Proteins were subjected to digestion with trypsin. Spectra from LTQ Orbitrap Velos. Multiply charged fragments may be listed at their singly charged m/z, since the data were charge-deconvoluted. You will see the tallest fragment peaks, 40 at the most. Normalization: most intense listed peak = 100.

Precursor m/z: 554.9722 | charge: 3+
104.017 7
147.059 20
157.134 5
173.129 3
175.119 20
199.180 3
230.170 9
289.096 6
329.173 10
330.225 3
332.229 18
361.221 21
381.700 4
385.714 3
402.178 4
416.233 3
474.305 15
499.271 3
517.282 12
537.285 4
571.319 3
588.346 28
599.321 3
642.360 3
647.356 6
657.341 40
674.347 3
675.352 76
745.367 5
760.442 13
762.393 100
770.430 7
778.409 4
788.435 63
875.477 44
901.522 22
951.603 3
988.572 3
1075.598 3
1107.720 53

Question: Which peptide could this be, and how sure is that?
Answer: (tmt)-GETASLLC(pam)NISVR
Est. probability: 99%

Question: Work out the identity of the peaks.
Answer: y1 175.119; whole tag 230.170; internal C(pam)N 289.096; y3 361.221; y6++ 381.700; internal LC(pam)N 402.178; b2 416.233; y4 474.305; b3-H2O 499.271; b3 517.282; y5-NH3 571.319; y5 588.346; a5 647.356; b5-H2O 657.341; b5 675.352; y6-NH3 745.367; a6 760.442; y6 762.393; b6-H2O 770.430; b6 788.435; y7 875.477; b7 901.522; y9 1075.598

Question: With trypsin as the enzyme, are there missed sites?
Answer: No, none.

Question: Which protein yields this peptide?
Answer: Immunoglobulin superfamily member 8 (Igsf8, Q8R366), residues 453 to 465.

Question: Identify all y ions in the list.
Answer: y1, y3, y4, y5, y6, y7 and y9.